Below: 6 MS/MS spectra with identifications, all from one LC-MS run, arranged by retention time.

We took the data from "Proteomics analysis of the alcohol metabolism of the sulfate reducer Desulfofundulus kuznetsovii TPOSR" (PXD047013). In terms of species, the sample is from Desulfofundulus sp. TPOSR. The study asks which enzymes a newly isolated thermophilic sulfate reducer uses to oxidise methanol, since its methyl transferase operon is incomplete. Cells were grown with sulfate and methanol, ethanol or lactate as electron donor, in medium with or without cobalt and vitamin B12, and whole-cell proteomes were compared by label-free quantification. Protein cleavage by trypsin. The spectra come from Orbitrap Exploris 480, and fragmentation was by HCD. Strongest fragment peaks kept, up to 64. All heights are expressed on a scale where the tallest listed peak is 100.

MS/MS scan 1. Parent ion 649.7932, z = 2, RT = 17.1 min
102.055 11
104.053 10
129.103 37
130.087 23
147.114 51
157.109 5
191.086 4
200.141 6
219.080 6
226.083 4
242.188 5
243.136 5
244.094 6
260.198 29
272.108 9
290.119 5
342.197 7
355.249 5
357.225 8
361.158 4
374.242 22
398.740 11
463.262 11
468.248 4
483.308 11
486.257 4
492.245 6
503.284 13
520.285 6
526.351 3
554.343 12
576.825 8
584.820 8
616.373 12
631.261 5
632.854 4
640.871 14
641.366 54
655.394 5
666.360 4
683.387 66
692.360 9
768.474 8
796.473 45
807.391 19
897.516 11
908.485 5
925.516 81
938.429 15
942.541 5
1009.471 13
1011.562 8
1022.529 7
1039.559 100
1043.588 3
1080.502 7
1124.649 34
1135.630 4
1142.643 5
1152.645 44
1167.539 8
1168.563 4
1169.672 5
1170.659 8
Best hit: MSAAMDTVTESR
Confidence: probable
Competing matches: none in contention
Ion assignments:
imm(E) 102.055
imm(M) 104.053
y1-H2O 157.109
a2 191.086
b2 219.080
b3-H2O 272.108
b3 290.119
b4 361.158
y4 492.245
y6 692.360
y7 807.391
y8 938.429
y9 1009.471
y10 1080.502
y11 1167.539

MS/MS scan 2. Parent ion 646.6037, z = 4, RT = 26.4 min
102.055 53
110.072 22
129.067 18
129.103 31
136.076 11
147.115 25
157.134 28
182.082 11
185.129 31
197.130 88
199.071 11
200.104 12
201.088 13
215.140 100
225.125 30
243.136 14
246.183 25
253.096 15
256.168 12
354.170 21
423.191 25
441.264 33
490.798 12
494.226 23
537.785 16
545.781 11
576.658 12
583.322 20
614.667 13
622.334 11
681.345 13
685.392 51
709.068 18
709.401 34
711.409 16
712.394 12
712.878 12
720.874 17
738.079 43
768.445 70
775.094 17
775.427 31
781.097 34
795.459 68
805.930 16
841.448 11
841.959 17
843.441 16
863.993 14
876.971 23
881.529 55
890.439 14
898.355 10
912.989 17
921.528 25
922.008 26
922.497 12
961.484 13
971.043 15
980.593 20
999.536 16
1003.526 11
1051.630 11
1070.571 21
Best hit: EIESALVDHPAVAEAAVIGKAHEVK
Confidence: confident
Competing matches: none in contention
Ion assignments:
a1 102.055
imm(H) 110.072
y1-H2O 129.103
y1 147.115
int(AL-CO) 157.134
int(AL) 185.129
int(AE) 201.088
a2 215.140
b2-H2O 225.125
b2 243.136
y2 246.183
int(DH) 253.096
b3-H2O 354.170
y8²⁺ 441.264
y9²⁺ 490.798
y5 583.322
y18³⁺ 614.667
b12-H2O²⁺ 622.334
y20³⁺ 685.392
y21³⁺ 709.068
y21³⁺ M+1 709.401
y6 711.409
y22³⁺ 738.079
y7 768.445
y23³⁺ 781.097
y16²⁺ 795.459
y17²⁺ 863.993
y8 881.529
y18-NH3²⁺ 912.989
y19²⁺ 971.043
y9 980.593
y10 1051.630

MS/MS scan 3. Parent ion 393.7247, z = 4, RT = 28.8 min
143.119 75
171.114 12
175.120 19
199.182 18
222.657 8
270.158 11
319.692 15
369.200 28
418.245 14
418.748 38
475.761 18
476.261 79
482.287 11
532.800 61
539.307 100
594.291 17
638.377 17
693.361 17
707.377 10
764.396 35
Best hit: GLLHLDDVAVGLGHR
Confidence: confident
Competing matches: none in contention
Ion assignments:
a2 143.119
b2 171.114
y1 175.120
y5²⁺ 270.158
y6²⁺ 319.692
y3 369.200
y4 482.287
y5 539.307
y6 638.377
b7 764.396

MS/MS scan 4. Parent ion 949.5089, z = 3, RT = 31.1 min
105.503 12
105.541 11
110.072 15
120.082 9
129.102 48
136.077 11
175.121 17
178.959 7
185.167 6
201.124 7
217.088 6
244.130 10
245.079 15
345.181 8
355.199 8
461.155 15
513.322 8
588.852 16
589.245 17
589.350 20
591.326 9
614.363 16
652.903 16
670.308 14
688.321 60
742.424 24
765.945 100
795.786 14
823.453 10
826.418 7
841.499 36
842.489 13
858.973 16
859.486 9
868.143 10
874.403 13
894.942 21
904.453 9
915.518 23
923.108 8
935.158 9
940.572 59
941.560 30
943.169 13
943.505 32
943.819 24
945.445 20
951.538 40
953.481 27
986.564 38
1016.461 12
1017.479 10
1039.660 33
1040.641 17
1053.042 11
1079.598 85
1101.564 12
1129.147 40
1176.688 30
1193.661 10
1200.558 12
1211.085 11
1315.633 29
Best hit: DETDKVWAALADPEKHVVVQTAPAVR via the M+1 peak
Confidence: confident
Competing matches: none in contention
Ion assignments:
imm(H) 110.072
y1 175.121
int(DK) 244.130
b2 245.079
int(TDK) 345.181
int(PEK) 355.199
b4 461.155
y5 513.322
y11²⁺ 588.852
b5 589.245
y11²⁺ M+1 589.350
int(PEKHV) 591.326
y6 614.363
y12²⁺ 652.903
b6-H2O 670.308
b6 688.321
y7 742.424
y14²⁺ 765.945
y15²⁺ 823.453
b15-H2O²⁺ 826.418
y8 841.499
y16²⁺ 858.973
b7 874.403
b16-H2O²⁺ 894.942
y17²⁺ 915.518
y9 940.572
prec-H2O³⁺ 943.169
prec-NH3³⁺ 943.505
b8 945.445
b17²⁺ 953.481
y19²⁺ 986.564
b9 1016.461
y20²⁺ 1079.598
y21²⁺ 1129.147
y11 1176.688
b12 1315.633

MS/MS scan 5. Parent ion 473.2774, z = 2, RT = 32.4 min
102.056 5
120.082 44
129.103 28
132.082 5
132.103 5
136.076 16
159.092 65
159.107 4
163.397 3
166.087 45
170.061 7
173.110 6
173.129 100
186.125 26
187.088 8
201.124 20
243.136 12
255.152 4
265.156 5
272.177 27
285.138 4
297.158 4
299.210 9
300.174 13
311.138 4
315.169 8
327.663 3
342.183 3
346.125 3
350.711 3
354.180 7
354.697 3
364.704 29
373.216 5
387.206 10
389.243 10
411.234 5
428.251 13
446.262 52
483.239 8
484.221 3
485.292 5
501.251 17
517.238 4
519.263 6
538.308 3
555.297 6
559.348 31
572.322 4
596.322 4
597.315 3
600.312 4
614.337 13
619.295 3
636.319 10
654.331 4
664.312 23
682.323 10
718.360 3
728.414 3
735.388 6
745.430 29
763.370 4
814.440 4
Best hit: SLWIGKEL
Confidence: probable
Competing matches: none in contention
Ion assignments:
imm(E) 102.056
y1 132.103
imm(W) 159.092
a2 173.129
int(GK) 186.125
b2 201.124
y2-H2O 243.136
int(LW-CO) 272.177
int(GKE-H2O) 297.158
int(IGK) 299.210
int(LW) 300.174
int(GKE) 315.169
y6-NH3²⁺ 364.704
y6²⁺ 373.216
b3 387.206
y3 389.243
y4-H2O 428.251
y4 446.262
int(WIGK) 485.292
y5 559.348
y6-NH3 728.414
y6 745.430
b7 814.440

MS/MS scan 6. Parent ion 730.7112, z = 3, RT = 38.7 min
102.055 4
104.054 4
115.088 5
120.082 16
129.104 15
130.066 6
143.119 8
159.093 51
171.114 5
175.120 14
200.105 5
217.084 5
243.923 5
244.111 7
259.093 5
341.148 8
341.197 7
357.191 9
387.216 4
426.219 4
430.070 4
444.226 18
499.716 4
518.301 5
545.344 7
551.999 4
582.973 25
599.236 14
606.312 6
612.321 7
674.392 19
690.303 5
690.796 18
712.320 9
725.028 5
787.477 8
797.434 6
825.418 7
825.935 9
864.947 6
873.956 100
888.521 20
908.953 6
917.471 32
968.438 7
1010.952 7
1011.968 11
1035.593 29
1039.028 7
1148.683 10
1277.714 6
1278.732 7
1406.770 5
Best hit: LGWSPGGEEEIFTLEELKR
Confidence: confident
Competing matches: none in contention
Ion assignments:
imm(E) 102.055
imm(F) 120.082
a2 143.119
imm(W) 159.093
b2 171.114
y1 175.120
int(GW) 244.111
int(EE) 259.093
int(PGGE) 341.148
b3 357.191
b4-H2O 426.219
b4 444.226
y8²⁺ 518.301
y4 545.344
int(PGGEEE) 599.236
y5 674.392
prec-NH3³⁺ 725.028
y6 787.477
y14²⁺ 825.418
y15-H2O²⁺ 864.947
y15²⁺ 873.956
y7 888.521
y16-NH3²⁺ 908.953
y16²⁺ 917.471
y8 1035.593
y18²⁺ 1039.028
y9 1148.683
y10 1277.714
y11 1406.770